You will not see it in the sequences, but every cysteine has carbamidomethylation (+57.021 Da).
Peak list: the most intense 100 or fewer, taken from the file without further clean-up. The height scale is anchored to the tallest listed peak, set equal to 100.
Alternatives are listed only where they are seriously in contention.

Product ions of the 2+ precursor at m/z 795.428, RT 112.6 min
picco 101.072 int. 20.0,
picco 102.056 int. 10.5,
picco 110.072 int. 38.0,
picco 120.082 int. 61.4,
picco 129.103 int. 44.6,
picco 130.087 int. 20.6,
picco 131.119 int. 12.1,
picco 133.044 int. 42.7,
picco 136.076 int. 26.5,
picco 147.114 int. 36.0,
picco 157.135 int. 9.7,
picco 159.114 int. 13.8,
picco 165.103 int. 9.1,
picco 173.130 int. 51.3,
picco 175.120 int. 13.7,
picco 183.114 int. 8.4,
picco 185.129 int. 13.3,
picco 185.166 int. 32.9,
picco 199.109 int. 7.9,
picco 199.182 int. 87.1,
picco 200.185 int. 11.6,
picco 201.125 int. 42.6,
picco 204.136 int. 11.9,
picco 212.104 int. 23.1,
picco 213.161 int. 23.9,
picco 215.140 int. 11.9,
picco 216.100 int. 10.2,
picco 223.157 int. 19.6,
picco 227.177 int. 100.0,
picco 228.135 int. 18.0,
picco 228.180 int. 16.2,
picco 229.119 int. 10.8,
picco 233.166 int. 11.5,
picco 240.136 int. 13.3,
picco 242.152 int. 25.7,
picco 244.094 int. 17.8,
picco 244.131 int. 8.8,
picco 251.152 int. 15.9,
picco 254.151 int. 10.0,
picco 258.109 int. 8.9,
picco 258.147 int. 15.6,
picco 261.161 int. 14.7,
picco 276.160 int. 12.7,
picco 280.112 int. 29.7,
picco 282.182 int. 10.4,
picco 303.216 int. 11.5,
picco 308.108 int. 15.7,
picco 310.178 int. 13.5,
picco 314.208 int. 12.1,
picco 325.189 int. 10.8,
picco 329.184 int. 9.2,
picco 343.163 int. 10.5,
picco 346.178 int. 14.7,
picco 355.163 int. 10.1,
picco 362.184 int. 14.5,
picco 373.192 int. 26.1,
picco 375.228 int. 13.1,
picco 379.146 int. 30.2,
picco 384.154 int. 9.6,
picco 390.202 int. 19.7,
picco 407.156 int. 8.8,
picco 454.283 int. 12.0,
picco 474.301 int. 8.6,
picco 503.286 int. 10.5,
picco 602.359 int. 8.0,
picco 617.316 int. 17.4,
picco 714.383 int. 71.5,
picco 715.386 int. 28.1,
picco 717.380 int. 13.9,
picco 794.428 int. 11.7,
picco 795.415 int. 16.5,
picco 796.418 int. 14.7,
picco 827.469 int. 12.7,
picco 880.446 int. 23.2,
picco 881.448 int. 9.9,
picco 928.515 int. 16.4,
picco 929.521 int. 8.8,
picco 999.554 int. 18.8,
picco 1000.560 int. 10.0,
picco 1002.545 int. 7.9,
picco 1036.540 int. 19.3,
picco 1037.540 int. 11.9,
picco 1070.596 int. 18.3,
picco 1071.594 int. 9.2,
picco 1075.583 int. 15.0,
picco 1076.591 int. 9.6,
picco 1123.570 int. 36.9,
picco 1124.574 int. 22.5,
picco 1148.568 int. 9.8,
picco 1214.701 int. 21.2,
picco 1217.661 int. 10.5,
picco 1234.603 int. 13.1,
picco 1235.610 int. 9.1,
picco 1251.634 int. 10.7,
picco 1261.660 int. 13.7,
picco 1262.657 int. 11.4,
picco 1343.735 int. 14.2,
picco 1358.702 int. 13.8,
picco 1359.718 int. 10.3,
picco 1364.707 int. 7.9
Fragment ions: 147.114 -> y1 +K | 204.136 -> y2 +G | 390.202 -> y4 +GE | 503.286 -> y5 +I | 714.383 -> y7 +PN | 827.469 -> y8 +L | 928.515 -> y9 +T | 999.554 -> y10 +A | 1070.596 -> y11 +A | 1217.661 -> y12 +F | 213.161 -> b2 +LV | 373.192 -> b3 +C | 129.103 -> y1-H2O | 130.087 -> y1-NH3 | 185.166 -> a2 | 244.094 -> int. GEG | 244.131 -> int. AAT | 325.189 -> int. LPN | 379.146 -> int. CFA | 102.056 -> imm E | 120.082 -> imm F | 133.044 -> imm C(cam) | 715.386 -> y7 isotope | 929.521 -> y9 isotope | 1000.560 -> y10 isotope | 1071.594 -> y11 isotope
Top hit: LVCFAATLPNIGEGK
Conf.: very high, 98%
Mods: only the fixed ones; Intensity explained: 32%; Bond coverage: 11 of 14; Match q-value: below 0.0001; Protein: Protein transport protein SEC24 (SEC24, Q5AQ76); Position in protein: 436-450; Taxon: Candida albicans; Stretches of unproven order: L1-V2, P9-N10, G12-E13
Probably co-isolated: LLIQSGVYDQVVEK [z=2] - 227.177 -> b2 | 375.228 -> y3 | 602.359 -> y5 | 717.380 -> y6 | 880.446 -> y7 | 1036.540 -> y9 | 1123.570 -> y10 | 1251.634 -> y11 | 1364.707 -> y12

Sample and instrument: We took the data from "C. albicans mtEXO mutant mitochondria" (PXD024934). organism=Candida albicans. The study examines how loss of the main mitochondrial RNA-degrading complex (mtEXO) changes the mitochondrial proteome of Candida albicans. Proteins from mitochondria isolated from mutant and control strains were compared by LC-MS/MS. The sample: material: isolated mitochondria; extract: FASP trypsin digest. The digest was prepared with trypsin. Instrument and fragmentation method: LTQ Orbitrap Elite, HCD.